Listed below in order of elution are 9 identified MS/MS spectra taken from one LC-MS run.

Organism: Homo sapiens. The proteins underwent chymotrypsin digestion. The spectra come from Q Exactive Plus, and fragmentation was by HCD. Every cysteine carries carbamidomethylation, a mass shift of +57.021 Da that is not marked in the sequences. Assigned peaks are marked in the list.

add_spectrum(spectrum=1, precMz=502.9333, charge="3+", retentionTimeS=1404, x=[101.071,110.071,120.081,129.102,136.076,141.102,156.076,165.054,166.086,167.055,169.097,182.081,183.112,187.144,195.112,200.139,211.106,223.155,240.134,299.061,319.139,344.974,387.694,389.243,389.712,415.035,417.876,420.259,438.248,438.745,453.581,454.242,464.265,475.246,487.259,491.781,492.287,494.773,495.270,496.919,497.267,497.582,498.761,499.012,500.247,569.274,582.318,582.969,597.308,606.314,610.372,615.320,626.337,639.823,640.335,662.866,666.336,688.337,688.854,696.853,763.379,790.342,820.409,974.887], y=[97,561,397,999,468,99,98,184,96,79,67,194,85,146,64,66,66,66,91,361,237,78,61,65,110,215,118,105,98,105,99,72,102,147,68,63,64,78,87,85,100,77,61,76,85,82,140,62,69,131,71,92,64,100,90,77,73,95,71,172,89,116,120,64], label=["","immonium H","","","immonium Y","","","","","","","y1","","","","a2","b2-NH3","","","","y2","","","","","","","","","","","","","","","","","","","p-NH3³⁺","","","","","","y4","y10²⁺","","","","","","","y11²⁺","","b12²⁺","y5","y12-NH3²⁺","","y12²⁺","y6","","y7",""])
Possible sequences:
#1 LNDSKKGPPHLHY at M+1	0.99
Mods: none; Elemental formula: C68H104N20O19; Backbone bonds with an ion: 9 of 12; Species: Homo sapiens

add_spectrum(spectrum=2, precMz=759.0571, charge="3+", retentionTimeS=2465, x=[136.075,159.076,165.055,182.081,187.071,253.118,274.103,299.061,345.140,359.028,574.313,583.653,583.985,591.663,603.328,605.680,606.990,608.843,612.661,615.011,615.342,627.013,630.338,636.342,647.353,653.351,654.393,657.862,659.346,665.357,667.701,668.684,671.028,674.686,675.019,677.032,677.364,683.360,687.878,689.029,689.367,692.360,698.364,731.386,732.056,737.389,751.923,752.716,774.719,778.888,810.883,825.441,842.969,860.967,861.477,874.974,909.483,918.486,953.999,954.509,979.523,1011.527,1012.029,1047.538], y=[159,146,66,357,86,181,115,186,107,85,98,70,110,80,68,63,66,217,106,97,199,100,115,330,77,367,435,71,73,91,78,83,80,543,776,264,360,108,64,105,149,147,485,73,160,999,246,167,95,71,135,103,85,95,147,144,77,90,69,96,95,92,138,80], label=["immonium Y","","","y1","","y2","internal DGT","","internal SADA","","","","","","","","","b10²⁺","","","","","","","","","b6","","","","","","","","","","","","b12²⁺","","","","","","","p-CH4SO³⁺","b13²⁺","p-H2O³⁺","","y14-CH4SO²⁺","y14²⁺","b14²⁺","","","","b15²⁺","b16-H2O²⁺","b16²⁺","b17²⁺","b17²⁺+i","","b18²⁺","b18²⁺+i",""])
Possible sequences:
#1 ARVIVDKYRDGTKM(ox)VSADAY at M+1	0.99
Mods: oxidation on M14; Elemental formula: C98H160N28O32S; Backbone bonds with an ion: 10 of 19; Species: Homo sapiens

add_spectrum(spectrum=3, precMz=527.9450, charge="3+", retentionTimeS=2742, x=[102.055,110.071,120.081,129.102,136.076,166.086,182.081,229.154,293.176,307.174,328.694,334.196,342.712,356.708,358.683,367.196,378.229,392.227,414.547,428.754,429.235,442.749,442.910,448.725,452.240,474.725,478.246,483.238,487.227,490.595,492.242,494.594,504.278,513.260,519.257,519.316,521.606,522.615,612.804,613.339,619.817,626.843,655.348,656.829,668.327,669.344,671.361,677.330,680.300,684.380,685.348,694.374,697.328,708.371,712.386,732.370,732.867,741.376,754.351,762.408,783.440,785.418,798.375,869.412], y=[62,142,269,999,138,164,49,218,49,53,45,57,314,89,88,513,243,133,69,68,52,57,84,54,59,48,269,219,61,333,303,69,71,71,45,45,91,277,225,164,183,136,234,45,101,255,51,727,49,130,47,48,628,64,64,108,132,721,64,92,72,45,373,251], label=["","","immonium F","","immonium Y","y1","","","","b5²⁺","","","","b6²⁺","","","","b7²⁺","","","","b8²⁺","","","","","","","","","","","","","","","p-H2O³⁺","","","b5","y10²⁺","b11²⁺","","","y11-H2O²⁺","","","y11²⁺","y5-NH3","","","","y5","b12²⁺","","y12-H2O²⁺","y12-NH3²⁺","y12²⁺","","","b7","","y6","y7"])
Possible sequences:
#1 VKDRNVATPRDYF at M+1	0.99
Mods: none; Elemental formula: C70H109N21O21; Backbone bonds with an ion: 9 of 12; Species: Homo sapiens

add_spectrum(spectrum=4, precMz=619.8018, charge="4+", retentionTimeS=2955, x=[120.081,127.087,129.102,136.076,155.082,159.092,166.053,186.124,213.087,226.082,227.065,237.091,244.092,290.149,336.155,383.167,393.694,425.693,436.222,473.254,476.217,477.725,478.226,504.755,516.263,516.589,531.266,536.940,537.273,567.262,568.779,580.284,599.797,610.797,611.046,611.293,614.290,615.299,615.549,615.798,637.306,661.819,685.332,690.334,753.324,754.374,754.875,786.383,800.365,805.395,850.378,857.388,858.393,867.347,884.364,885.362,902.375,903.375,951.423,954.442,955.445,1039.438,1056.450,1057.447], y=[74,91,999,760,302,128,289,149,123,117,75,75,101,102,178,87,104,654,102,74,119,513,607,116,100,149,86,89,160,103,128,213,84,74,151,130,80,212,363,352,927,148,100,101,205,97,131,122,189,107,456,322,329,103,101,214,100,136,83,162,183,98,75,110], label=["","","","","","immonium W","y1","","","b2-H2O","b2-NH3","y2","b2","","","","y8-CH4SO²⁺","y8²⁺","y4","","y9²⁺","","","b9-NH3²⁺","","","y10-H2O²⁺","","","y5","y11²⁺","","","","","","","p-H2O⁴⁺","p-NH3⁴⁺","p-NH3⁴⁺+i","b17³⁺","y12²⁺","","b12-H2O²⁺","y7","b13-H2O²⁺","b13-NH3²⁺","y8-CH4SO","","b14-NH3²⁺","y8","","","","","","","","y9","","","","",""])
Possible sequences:
#1 QDIKKPAEDEWGKTPDAMKAAM(ox)	0.90
Mods: oxidation on M22; Elemental formula: C106H170N28O36S2; Backbone bonds with an ion: 10 of 21; Species: Homo sapiens

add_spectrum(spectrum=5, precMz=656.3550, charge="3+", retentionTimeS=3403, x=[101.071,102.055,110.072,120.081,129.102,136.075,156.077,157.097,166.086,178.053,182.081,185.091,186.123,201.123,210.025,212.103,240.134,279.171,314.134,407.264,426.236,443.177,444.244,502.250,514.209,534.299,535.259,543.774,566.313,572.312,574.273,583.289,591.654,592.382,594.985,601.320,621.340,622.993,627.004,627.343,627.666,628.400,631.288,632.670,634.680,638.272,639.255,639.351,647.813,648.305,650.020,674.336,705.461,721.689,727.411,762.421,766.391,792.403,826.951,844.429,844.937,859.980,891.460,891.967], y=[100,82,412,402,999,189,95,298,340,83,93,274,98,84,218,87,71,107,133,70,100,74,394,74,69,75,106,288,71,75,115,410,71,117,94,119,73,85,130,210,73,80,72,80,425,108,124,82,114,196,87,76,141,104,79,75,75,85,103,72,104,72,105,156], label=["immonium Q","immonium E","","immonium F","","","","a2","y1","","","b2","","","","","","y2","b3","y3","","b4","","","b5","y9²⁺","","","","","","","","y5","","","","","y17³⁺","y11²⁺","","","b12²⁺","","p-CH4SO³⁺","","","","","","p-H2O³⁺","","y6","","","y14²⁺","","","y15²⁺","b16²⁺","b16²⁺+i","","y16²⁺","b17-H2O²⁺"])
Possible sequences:
#1 SPEEAKAVSSQM(ox)IGKKLF at M+1	0.90
Mods: oxidation on M12; Elemental formula: C86H144N22O28S; Backbone bonds with an ion: 12 of 17; Species: Homo sapiens

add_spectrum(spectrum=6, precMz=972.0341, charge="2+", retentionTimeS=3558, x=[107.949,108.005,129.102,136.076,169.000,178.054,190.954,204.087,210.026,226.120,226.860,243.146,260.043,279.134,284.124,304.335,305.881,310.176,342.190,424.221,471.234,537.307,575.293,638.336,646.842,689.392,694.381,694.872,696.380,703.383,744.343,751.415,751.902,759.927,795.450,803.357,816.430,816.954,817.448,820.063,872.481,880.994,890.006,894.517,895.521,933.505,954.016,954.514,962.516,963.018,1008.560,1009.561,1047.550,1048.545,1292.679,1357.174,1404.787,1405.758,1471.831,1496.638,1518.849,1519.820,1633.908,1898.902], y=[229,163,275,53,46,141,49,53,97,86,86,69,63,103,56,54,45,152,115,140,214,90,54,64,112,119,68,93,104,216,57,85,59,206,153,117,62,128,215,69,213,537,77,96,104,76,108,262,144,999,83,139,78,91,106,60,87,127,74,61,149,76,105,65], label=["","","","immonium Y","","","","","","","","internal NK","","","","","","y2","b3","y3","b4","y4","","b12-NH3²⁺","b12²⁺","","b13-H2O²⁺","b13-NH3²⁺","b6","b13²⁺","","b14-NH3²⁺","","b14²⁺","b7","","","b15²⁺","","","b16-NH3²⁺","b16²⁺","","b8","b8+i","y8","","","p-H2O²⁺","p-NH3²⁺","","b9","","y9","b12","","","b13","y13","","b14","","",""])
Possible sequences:
#1 NAREPKVVN(deam)GPEILNKY at M+1	0.90
Mods: deamidation on N9; Elemental formula: C86H140N24O27; Backbone bonds with an ion: 11 of 16; Species: Homo sapiens

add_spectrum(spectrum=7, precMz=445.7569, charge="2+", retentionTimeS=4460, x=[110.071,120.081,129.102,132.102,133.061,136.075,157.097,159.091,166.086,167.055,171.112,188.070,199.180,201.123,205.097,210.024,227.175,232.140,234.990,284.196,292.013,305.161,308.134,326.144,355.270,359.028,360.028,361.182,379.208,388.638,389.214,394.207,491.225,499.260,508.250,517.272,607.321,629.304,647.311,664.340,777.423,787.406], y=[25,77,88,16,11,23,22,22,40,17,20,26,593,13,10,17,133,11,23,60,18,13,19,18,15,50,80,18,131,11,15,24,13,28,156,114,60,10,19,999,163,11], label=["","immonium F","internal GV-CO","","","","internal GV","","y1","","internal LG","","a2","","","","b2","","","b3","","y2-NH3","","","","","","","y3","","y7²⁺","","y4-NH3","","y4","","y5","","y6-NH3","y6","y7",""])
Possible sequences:
#1 LLGVEGRF	0.99
Mods: none; Elemental formula: C41H67N11O11; Backbone bonds with an ion: 6 of 7; Species: Homo sapiens

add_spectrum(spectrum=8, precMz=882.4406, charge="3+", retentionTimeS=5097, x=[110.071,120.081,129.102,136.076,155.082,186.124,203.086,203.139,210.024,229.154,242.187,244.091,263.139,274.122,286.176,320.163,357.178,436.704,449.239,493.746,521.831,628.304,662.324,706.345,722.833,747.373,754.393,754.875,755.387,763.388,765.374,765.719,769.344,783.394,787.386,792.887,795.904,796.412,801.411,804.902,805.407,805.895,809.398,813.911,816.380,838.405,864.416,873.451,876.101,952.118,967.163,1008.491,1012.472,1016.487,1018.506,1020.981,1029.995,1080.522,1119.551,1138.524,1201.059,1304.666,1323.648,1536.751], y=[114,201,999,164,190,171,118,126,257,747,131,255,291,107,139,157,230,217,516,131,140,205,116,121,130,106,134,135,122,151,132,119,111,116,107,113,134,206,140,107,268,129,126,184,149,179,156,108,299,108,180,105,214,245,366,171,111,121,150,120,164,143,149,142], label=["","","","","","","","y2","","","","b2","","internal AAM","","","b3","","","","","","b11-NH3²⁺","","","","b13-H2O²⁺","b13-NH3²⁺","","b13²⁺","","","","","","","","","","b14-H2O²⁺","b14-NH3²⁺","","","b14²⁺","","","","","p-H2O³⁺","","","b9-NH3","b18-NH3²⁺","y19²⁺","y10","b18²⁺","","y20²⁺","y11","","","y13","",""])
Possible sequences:
#1 QDIKKPAEDEWGKTPDAMKAAMAL at M+1	0.90
Mods: none; Elemental formula: C115H186N30O37S2; Backbone bonds with an ion: 9 of 23; Species: Homo sapiens

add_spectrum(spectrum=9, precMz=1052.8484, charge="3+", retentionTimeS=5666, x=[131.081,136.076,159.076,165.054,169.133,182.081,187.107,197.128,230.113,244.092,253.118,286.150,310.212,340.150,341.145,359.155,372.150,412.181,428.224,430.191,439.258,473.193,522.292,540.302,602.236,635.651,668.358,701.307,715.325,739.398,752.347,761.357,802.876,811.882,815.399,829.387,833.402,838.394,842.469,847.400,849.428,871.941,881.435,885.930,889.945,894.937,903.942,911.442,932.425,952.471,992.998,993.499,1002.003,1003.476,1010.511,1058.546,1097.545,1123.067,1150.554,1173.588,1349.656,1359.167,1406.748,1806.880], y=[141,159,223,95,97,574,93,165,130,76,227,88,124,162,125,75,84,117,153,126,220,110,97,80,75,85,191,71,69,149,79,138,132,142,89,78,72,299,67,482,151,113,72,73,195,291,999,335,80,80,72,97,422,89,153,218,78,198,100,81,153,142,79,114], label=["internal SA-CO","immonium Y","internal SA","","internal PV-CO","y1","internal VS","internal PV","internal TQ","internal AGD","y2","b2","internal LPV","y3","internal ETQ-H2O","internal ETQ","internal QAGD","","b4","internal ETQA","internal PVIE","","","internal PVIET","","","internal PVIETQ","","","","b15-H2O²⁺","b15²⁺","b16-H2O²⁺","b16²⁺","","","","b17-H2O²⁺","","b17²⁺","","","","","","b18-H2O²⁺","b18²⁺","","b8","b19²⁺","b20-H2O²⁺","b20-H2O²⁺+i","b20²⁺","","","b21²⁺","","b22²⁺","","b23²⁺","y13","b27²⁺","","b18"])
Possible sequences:
#1 ERAAKM(ox)NDAFGGGSLTALPVIETQAGDVSAY at M+1	0.99
Mods: oxidation on M6; Elemental formula: C135H215N37O48S; Backbone bonds with an ion: 16 of 30; Species: Homo sapiens